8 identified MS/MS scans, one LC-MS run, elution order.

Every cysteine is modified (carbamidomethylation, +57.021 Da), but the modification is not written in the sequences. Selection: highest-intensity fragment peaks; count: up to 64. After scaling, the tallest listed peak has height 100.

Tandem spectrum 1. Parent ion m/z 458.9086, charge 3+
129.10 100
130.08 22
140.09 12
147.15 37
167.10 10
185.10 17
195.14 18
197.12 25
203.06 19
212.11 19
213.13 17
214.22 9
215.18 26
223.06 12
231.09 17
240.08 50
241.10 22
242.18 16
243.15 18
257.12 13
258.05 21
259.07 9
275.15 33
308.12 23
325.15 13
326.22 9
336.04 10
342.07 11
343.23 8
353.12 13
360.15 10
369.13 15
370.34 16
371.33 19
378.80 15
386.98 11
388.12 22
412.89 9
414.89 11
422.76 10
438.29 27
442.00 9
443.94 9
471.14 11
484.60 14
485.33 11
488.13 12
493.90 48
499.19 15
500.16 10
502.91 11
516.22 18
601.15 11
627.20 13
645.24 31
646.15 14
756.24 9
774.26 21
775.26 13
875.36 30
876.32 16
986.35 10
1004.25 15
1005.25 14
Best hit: EQIETEEQIKK (almost certain)
Precursor mass error: +0.1 ppm | Explained intensity: 48% | Protein: Tryptophan-rich protein (PBANKA_0623300, A0A509AJW4) | Position in protein: 116-126
Annotation:
129.10 100 y1-H2O
130.08 22 ?
140.09 12 ?
147.15 37 y1
167.10 10 ?
185.10 17 ?
195.14 18 ?
197.12 25 ?
203.06 19 ?
212.11 19 ?
213.13 17 ?
214.22 9 ?
215.18 26 ?
223.06 12 ?
231.09 17 ?
240.08 50 b2-H2O
241.10 22 ?
242.18 16 ?
243.15 18 ?
257.12 13 y2-H2O
258.05 21 b2 or y2-NH3
259.07 9 ?
275.15 33 y2
308.12 23 ?
325.15 13 ?
326.22 9 ?
336.04 10 ?
342.07 11 ?
343.23 8 ?
353.12 13 b3-H2O
360.15 10 ?
369.13 15 ?
370.34 16 ?
371.33 19 ?
378.80 15 ?
386.98 11 ?
388.12 22 y3
412.89 9 ?
414.89 11 ?
422.76 10 ?
438.29 27 y7^2
442.00 9 ?
443.94 9 ?
471.14 11 ?
484.60 14 ?
485.33 11 ?
488.13 12 ?
493.90 48 b8^2 or y8-H2O^2
499.19 15 y4-NH3
500.16 10 ?
502.91 11 y8^2
516.22 18 y4
601.15 11 b5
627.20 13 ?
645.24 31 y5
646.15 14 y5+i
756.24 9 ?
774.26 21 y6
775.26 13 y6+i
875.36 30 y7
876.32 16 y7+i
986.35 10 ?
1004.25 15 y8
1005.25 14 ?

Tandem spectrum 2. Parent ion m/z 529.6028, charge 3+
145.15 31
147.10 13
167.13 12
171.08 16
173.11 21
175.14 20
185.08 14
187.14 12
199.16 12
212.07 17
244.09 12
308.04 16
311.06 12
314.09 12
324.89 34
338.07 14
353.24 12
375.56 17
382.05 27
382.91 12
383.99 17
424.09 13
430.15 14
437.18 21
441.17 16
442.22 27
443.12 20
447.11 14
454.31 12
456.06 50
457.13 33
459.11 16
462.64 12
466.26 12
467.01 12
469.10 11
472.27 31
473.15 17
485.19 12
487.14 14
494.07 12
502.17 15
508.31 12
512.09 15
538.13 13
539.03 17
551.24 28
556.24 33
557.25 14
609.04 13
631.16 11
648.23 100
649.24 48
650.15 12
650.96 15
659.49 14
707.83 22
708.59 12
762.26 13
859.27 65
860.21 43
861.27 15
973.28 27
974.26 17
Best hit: ATPTDKNPNPNVYR (almost certain)
Precursor mass error: +1.1 ppm | Explained intensity: 46% | Protein: 60S ribosomal protein L18a (PBANKA_1354400, A0A509ASX0) | Position in protein: 22-35
Annotation:
145.15 31 a2
147.10 13 ?
167.13 12 ?
171.08 16 ?
173.11 21 b2
175.14 20 y1
185.08 14 ?
187.14 12 ?
199.16 12 ?
212.07 17 ?
244.09 12 ?
308.04 16 ?
311.06 12 ?
314.09 12 ?
324.89 34 y5^2
338.07 14 y2
353.24 12 ?
375.56 17 ?
382.05 27 ?
382.91 12 ?
383.99 17 ?
424.09 13 ?
430.15 14 y7^2
437.18 21 y3
441.17 16 ?
442.22 27 ?
443.12 20 ?
447.11 14 ?
454.31 12 ?
456.06 50 ?
457.13 33 ?
459.11 16 ?
462.64 12 ?
466.26 12 ?
467.01 12 ?
469.10 11 ?
472.27 31 y12^3
473.15 17 ?
485.19 12 ?
487.14 14 y8^2
494.07 12 ?
502.17 15 ?
508.31 12 ?
512.09 15 ?
538.13 13 ?
539.03 17 ?
551.24 28 y4 or y9^2
556.24 33 ?
557.25 14 ?
609.04 13 y10^2
631.16 11 ?
648.23 100 y5
649.24 48 y5+i
650.15 12 ?
650.96 15 ?
659.49 14 y11^2
707.83 22 y12^2
708.59 12 ?
762.26 13 y6
859.27 65 y7
860.21 43 y7+i
861.27 15 ?
973.28 27 y8
974.26 17 y8+i

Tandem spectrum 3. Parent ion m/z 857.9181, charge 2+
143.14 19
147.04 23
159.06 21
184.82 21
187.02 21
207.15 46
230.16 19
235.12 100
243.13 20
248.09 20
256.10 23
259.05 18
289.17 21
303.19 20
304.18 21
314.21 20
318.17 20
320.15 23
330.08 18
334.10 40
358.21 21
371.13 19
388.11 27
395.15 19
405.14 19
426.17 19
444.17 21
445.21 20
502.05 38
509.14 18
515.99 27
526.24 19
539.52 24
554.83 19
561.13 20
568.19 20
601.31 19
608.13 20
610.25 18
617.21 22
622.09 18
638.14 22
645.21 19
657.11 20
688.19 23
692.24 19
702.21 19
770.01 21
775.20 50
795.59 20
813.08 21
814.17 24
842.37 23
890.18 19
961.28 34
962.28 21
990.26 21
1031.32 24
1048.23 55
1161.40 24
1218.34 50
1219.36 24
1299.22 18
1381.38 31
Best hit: YAVYGLSADSADNQLK (almost certain)
Precursor mass error: +0.4 ppm | Explained intensity: 43% | Protein: Peroxiredoxin, putative (PBANKA_0511400, A0A509AIC7) | Position in protein: 71-86
Annotation:
143.14 19 ?
147.04 23 y1
159.06 21 ?
184.82 21 ?
187.02 21 ?
207.15 46 a2
230.16 19 ?
235.12 100 b2
243.13 20 ?
248.09 20 ?
256.10 23 ?
259.05 18 ?
289.17 21 ?
303.19 20 ?
304.18 21 ?
314.21 20 ?
318.17 20 ?
320.15 23 ?
330.08 18 ?
334.10 40 b3
358.21 21 ?
371.13 19 y3-NH3
388.11 27 y3
395.15 19 ?
405.14 19 ?
426.17 19 ?
444.17 21 ?
445.21 20 ?
502.05 38 y4
509.14 18 ?
515.99 27 ?
526.24 19 a5
539.52 24 ?
554.83 19 ?
561.13 20 ?
568.19 20 ?
601.31 19 ?
608.13 20 ?
610.25 18 ?
617.21 22 y5
622.09 18 ?
638.14 22 ?
645.21 19 ?
657.11 20 ?
688.19 23 y6
692.24 19 ?
702.21 19 ?
770.01 21 ?
775.20 50 y7
795.59 20 ?
813.08 21 ?
814.17 24 ?
842.37 23 ?
890.18 19 y8
961.28 34 y9
962.28 21 y9+i
990.26 21 ?
1031.32 24 y10-NH3
1048.23 55 y10
1161.40 24 y11
1218.34 50 y12
1219.36 24 y12+i
1299.22 18 ?
1381.38 31 y13

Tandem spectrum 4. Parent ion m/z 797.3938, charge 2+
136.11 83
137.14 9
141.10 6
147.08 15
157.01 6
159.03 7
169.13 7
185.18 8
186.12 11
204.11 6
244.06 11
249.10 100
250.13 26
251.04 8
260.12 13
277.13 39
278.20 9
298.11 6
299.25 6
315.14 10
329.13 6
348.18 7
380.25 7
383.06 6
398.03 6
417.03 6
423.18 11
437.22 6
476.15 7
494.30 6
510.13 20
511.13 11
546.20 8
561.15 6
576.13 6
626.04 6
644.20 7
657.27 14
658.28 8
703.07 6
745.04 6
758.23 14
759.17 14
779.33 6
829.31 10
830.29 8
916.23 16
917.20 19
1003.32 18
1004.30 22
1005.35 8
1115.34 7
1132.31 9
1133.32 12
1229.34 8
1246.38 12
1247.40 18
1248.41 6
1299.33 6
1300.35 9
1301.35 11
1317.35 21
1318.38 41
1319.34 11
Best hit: YIANESSATFSYLK (almost certain)
Precursor mass error: +0.5 ppm | Explained intensity: 39% | Protein: Membrane associated histidine-rich protein 1a (PBANKA_1145800, A0A509ALB6) | Position in protein: 28-41
Annotation:
136.11 83 ?
137.14 9 ?
141.10 6 ?
147.08 15 y1
157.01 6 ?
159.03 7 ?
169.13 7 ?
185.18 8 ?
186.12 11 ?
204.11 6 ?
244.06 11 ?
249.10 100 a2
250.13 26 ?
251.04 8 ?
260.12 13 y2
277.13 39 b2
278.20 9 ?
298.11 6 ?
299.25 6 ?
315.14 10 ?
329.13 6 ?
348.18 7 b3
380.25 7 ?
383.06 6 ?
398.03 6 ?
417.03 6 ?
423.18 11 y3
437.22 6 ?
476.15 7 ?
494.30 6 ?
510.13 20 y4
511.13 11 ?
546.20 8 ?
561.15 6 ?
576.13 6 ?
626.04 6 ?
644.20 7 ?
657.27 14 y5
658.28 8 ?
703.07 6 ?
745.04 6 ?
758.23 14 y6
759.17 14 ?
779.33 6 ?
829.31 10 y7
830.29 8 ?
916.23 16 y8
917.20 19 ?
1003.32 18 y9
1004.30 22 ?
1005.35 8 ?
1115.34 7 y10-NH3
1132.31 9 y10
1133.32 12 ?
1229.34 8 y11-NH3
1246.38 12 y11
1247.40 18 ?
1248.41 6 ?
1299.33 6 y12-H2O
1300.35 9 ?
1301.35 11 ?
1317.35 21 y12 or b12-NH3
1318.38 41 ?
1319.34 11 ?

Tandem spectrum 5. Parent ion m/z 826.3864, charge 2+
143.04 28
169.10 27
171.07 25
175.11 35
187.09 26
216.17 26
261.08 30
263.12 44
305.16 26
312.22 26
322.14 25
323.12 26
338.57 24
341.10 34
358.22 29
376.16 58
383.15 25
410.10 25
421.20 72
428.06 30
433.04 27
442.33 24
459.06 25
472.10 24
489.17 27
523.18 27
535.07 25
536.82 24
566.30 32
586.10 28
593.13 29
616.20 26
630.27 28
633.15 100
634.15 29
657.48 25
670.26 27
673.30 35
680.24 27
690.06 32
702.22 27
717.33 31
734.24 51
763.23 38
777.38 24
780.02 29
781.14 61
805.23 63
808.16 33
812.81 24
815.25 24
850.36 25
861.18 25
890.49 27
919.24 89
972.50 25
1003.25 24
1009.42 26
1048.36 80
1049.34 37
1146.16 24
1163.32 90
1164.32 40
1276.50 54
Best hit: IDM[Oxidation]LDENATPDVFR (almost certain)
Precursor mass error: +1.4 ppm | Explained intensity: 40% | Protein: Plasmodium RESA N-terminal domain-containing protein (PBANKA_1229000, A0A509AMG6) | Position in protein: 1008-1021
Annotation:
143.04 28 ?
169.10 27 ?
171.07 25 ?
175.11 35 y1
187.09 26 ?
216.17 26 ?
261.08 30 ?
263.12 44 ?
305.16 26 ?
312.22 26 ?
322.14 25 y2
323.12 26 ?
338.57 24 ?
341.10 34 ?
358.22 29 ?
376.16 58 b3
383.15 25 ?
410.10 25 ?
421.20 72 y3
428.06 30 ?
433.04 27 ?
442.33 24 ?
459.06 25 ?
472.10 24 ?
489.17 27 b4
523.18 27 ?
535.07 25 ?
536.82 24 ?
566.30 32 ?
586.10 28 b5-H2O
593.13 29 ?
616.20 26 y5-NH3
630.27 28 ?
633.15 100 y5
634.15 29 y5+i
657.48 25 ?
670.26 27 ?
673.30 35 ?
680.24 27 ?
690.06 32 ?
702.22 27 ?
717.33 31 ?
734.24 51 y6
763.23 38 ?
777.38 24 ?
780.02 29 ?
781.14 61 ?
805.23 63 y7
808.16 33 ?
812.81 24 ?
815.25 24 ?
850.36 25 ?
861.18 25 ?
890.49 27 ?
919.24 89 y8
972.50 25 ?
1003.25 24 ?
1009.42 26 ?
1048.36 80 y9
1049.34 37 y9+i
1146.16 24 ?
1163.32 90 y10
1164.32 40 y10+i
1276.50 54 y11

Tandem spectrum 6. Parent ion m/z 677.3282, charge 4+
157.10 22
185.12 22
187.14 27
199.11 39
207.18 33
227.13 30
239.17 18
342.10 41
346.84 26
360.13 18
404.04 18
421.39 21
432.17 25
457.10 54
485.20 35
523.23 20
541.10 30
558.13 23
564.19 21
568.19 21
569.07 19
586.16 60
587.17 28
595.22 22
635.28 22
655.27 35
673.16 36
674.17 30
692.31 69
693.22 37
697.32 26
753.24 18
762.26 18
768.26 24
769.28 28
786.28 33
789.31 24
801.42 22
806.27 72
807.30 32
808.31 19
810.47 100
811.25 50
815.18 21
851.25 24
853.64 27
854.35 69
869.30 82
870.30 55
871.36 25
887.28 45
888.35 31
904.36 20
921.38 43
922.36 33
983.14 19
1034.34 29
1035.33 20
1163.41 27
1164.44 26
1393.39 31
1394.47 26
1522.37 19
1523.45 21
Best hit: SFLHTSLTISPEDDEIDNPYREK (almost certain)
Precursor mass error: +0.6 ppm | Explained intensity: 63% | Protein: Plasmodium RESA N-terminal domain-containing protein (PBANKA_1229000, A0A509AMG6) | Position in protein: 235-257
Annotation:
157.10 22 ?
185.12 22 ?
187.14 27 ?
199.11 39 ?
207.18 33 a2
227.13 30 ?
239.17 18 ?
342.10 41 ?
346.84 26 y5^2
360.13 18 ?
404.04 18 ?
421.39 21 ?
432.17 25 y3
457.10 54 ?
485.20 35 b4
523.23 20 ?
541.10 30 ?
558.13 23 a5
564.19 21 ?
568.19 21 b5-H2O
569.07 19 ?
586.16 60 b5
587.17 28 b5+i
595.22 22 y4
635.28 22 ?
655.27 35 b6-H2O
673.16 36 b6
674.17 30 ?
692.31 69 y5
693.22 37 y5+i
697.32 26 y11^2
753.24 18 ?
762.26 18 y12^2
768.26 24 b7-H2O
769.28 28 ?
786.28 33 b7
789.31 24 y6-NH3
801.42 22 y13-H2O^2
806.27 72 y6
807.30 32 y6+i
808.31 19 ?
810.47 100 y13^2
811.25 50 ?
815.18 21 ?
851.25 24 ?
853.64 27 y14^2
854.35 69 ?
869.30 82 b8-H2O
870.30 55 b8-H2O+i
871.36 25 ?
887.28 45 b8
888.35 31 b8+i
904.36 20 y7-NH3
921.38 43 y7
922.36 33 ?
983.14 19 ?
1034.34 29 y8
1035.33 20 y8+i
1163.41 27 y9
1164.44 26 y9+i
1393.39 31 y11
1394.47 26 y11+i
1522.37 19 y12
1523.45 21 y12+i

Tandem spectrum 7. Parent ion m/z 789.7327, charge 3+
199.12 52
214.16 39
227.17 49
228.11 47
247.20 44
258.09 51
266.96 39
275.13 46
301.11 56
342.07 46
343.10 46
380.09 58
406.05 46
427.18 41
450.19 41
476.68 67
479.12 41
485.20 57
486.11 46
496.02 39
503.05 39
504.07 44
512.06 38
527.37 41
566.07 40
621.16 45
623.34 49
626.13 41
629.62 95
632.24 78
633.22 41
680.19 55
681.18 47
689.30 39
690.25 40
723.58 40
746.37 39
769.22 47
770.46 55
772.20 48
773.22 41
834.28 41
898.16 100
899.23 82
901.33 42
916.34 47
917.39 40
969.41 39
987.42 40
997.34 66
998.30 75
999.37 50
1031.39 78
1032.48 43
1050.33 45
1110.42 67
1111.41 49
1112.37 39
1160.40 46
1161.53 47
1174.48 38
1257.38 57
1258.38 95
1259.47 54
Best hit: YNQLIHEVIPEDGNIEEQVK (almost certain)
Precursor mass error: +0.4 ppm | Explained intensity: 20% | Protein: High molecular weight rhoptry protein 2 (RhopH2, A0A509AKZ5) | Position in protein: 301-320
Annotation:
199.12 52 ?
214.16 39 ?
227.17 49 ?
228.11 47 ?
247.20 44 ?
258.09 51 ?
266.96 39 ?
275.13 46 ?
301.11 56 ?
342.07 46 ?
343.10 46 ?
380.09 58 ?
406.05 46 b3
427.18 41 ?
450.19 41 ?
476.68 67 ?
479.12 41 ?
485.20 57 ?
486.11 46 ?
496.02 39 ?
503.05 39 y4
504.07 44 ?
512.06 38 ?
527.37 41 ?
566.07 40 ?
621.16 45 ?
623.34 49 ?
626.13 41 ?
629.62 95 ?
632.24 78 y5 or b5
633.22 41 ?
680.19 55 ?
681.18 47 ?
689.30 39 ?
690.25 40 ?
723.58 40 ?
746.37 39 ?
769.22 47 b6
770.46 55 ?
772.20 48 ?
773.22 41 ?
834.28 41 ?
898.16 100 ?
899.23 82 ?
901.33 42 ?
916.34 47 y8
917.39 40 ?
969.41 39 ?
987.42 40 ?
997.34 66 b8 or b17^2
998.30 75 ?
999.37 50 ?
1031.39 78 y9
1032.48 43 y9+i
1050.33 45 ?
1110.42 67 b9
1111.41 49 b9+i
1112.37 39 ?
1160.40 46 y10
1161.53 47 ?
1174.48 38 ?
1257.38 57 y11
1258.38 95 ?
1259.47 54 ?

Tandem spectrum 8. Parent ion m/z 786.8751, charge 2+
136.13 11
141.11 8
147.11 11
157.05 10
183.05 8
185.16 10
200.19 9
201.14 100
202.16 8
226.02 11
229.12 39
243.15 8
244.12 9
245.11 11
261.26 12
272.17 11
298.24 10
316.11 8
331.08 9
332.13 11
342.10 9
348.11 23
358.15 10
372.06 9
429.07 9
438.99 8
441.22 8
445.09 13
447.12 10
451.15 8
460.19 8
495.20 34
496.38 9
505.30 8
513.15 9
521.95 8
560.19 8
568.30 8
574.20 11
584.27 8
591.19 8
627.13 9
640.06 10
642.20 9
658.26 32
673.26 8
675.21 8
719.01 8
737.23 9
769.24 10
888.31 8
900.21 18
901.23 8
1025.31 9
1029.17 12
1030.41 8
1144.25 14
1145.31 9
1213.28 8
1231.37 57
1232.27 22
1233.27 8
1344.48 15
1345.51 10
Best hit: DIISDEIEYFSNK (almost certain)
Precursor mass error: +0.1 ppm | Explained intensity: 56% | Protein: Merozoite surface protein 1 (PBANKA_0831000, A0A509ALB2) | Position in protein: 602-614
Annotation:
136.13 11 Y immonium
141.11 8 ?
147.11 11 y1
157.05 10 ?
183.05 8 ?
185.16 10 ?
200.19 9 ?
201.14 100 a2
202.16 8 ?
226.02 11 ?
229.12 39 b2
243.15 8 y2-H2O
244.12 9 y2-NH3
245.11 11 ?
261.26 12 y2
272.17 11 ?
298.24 10 ?
316.11 8 ?
331.08 9 y3-NH3
332.13 11 ?
342.10 9 b3
348.11 23 y3
358.15 10 ?
372.06 9 ?
429.07 9 b4
438.99 8 ?
441.22 8 ?
445.09 13 ?
447.12 10 ?
451.15 8 ?
460.19 8 ?
495.20 34 y4
496.38 9 y4+i
505.30 8 ?
513.15 9 ?
521.95 8 ?
560.19 8 ?
568.30 8 ?
574.20 11 ?
584.27 8 ?
591.19 8 ?
627.13 9 ?
640.06 10 ?
642.20 9 ?
658.26 32 y5
673.26 8 b6
675.21 8 ?
719.01 8 ?
737.23 9 ?
769.24 10 ?
888.31 8 ?
900.21 18 y7
901.23 8 y7+i
1025.31 9 ?
1029.17 12 ?
1030.41 8 ?
1144.25 14 y9
1145.31 9 y9+i
1213.28 8 ?
1231.37 57 y10
1232.27 22 y10+i
1233.27 8 ?
1344.48 15 y11
1345.51 10 y11+i

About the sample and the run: Biological source: Plasmodium berghei ANKA. Co-immunoprecipitation from purified gametocytes, on-bead trypsin digestion; nanoLC (Easy nLC1200) ESI-MS/MS on Orbitrap Fusion Lumos, data-dependent acquisition, MS1 at 120000 resolution, 3 s cycle. The sample: strain: ANKA; material: purified gametocytes; extract: co-immunoprecipitation, on-bead trypsin digest. The enzyme used for digestion was trypsin. Instrument = Orbitrap Fusion Lumos. Expect fragment mass errors of up to 0.5 m/z.